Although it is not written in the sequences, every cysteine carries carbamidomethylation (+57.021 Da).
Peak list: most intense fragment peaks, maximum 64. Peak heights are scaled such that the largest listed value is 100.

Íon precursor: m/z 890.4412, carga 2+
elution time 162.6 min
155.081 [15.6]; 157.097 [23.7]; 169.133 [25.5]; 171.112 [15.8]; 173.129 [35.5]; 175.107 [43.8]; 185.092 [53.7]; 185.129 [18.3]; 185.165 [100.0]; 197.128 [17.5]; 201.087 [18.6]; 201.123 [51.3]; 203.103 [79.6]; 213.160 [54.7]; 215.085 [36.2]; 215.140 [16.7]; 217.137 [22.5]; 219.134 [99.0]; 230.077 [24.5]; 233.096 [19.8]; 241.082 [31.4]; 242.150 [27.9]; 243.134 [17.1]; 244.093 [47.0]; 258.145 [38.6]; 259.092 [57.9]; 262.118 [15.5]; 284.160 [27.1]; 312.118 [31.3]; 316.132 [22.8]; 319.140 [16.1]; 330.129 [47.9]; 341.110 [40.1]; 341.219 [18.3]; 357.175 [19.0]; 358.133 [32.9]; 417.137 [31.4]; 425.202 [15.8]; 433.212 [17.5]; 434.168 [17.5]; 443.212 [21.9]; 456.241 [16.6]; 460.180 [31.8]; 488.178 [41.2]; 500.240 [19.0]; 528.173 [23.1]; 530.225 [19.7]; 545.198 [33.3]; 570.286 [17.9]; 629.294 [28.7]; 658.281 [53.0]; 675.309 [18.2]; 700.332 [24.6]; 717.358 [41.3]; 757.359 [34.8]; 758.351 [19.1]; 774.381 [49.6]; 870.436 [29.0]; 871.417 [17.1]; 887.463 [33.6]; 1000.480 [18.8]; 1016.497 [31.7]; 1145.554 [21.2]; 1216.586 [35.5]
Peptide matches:
#1 VIQDNFGIEEALMTTV: very high
Elemental formula: C78H126N18O27S | Share of listed intensity explained: 43% | Bond coverage: 11 of 15 | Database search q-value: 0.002 | Residues whose order the peaks leave open: V1-I2, L12-T14, T15-V16
Fragment ions:
ion	m/z
y2	219.13
b2	213.16
b3	341.22
b4	456.24
b5	570.29
b6	717.36
b7	774.38
b8	887.46
b9	1016.50
b10	1145.55
b11	1216.59
y2-H2O	201.12
y4-H2O	433.21
b6-NH3	700.33
b7-NH3	757.36
b8-NH3	870.44
a2	185.17
int EEA-H2O	312.12
int NFG	319.14
int EEA	330.13
int IQD	357.18
int QDN	358.13
int DNFG	434.17
int IEEA	443.21

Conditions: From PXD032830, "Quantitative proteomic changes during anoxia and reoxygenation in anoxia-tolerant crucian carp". The study asks how the proteome of the anoxia-tolerant crucian carp responds to anoxia and reoxygenation. Brain, heart and liver from fish kept in normoxia, five days of anoxia, or five days of anoxia plus one day of reoxygenation (six fish per group) were analysed by label-free proteomics. The sample: organism: Carassius carassius. The protease here was trypsin. Mass spectrometer: Q Exactive.